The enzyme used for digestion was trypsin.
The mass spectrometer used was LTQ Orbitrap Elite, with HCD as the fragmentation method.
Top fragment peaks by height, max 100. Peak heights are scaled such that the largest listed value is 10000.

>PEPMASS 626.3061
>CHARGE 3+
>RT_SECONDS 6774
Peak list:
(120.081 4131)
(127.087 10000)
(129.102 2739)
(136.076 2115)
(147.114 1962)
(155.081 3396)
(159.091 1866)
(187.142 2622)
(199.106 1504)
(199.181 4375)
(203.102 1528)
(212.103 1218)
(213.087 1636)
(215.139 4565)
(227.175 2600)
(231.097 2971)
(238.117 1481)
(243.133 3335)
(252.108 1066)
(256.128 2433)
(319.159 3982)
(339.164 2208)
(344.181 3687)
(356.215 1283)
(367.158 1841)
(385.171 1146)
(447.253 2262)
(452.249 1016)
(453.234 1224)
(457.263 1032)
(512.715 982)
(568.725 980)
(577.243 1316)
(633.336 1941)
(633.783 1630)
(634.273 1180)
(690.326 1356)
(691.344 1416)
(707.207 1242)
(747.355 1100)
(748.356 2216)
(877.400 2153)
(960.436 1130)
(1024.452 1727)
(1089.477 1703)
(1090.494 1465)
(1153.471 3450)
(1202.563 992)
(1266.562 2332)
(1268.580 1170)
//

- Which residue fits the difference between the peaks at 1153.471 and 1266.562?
  Measured gap 113.091 versus residue mass 113.084: a match to leucine or isoleucine (L/I).

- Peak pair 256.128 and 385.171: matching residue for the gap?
  The residue matching the gap of 129.043 is glutamate (E), residue mass 129.043.

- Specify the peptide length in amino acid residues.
  The peptide has 16 residues.

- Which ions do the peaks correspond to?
  147.114  y1
319.159  y3
447.253  y4
633.336  y5
748.356  y6
877.400  y7
1024.452  y8
512.715  y8^2
1153.471  y9
577.243  y9^2
1266.562  y10
633.783  y10^2
690.326  y11^2
155.081  b2
256.128  b3
385.171  b4
129.102  y1-18
960.436  y8-64
1089.477  y9-64
568.725  y9-17^2
1202.563  y10-64
238.117  b3-18
367.158  b4-18
127.087  a2
199.106  int PT
199.181  int LL-28
203.102  int TE-28
213.087  int TE-18
215.139  int EL-28
227.175  int LL
231.097  int TE
243.133  int EL
344.181  int TEL
356.215  int ELL
457.263  int TELL
159.091  imm. W

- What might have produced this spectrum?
  1. GPTELLIEM[Oxidation]EDWKGDK, 99%

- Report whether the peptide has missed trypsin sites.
  Missed sites: 1, after K13.

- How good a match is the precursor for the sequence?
  From the calculated m/z, 626.3048, an error of +2.2 ppm follows.

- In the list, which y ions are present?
  y1, y3, y4, y5, y6, y7, y8, y9, y10 and y11.